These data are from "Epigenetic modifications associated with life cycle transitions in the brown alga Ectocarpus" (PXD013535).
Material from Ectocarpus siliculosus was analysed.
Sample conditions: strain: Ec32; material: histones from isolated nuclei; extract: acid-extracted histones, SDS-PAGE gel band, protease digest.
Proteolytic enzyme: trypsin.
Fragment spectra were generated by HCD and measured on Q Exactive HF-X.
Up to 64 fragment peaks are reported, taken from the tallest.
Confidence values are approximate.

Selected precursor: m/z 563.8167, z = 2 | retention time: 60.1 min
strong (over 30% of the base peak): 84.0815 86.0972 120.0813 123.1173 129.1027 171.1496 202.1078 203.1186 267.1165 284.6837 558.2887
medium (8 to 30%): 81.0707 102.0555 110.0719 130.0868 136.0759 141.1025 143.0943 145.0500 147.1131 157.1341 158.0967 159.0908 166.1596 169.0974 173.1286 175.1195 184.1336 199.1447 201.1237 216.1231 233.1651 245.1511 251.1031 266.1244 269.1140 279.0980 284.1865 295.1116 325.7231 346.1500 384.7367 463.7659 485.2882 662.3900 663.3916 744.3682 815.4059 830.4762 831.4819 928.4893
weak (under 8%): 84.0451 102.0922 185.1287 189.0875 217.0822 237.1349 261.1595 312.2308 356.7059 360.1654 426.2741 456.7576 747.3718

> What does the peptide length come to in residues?
Length: 11 residues.

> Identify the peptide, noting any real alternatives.
VVLAWPAGADK - 0.99

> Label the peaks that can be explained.
86.10 = immonium L/I, 171.15 = a2, 129.10 = y1-H2O, 84.08 = immonium K-NH3, 558.29 = y6, 199.14 = b2, 147.11 = y1, 159.09 = immonium W, 928.49 = y9, 130.09 = y1-NH3, 744.37 = y7, 815.41 = y8, 312.23 = b3

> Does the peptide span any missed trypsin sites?
None were missed.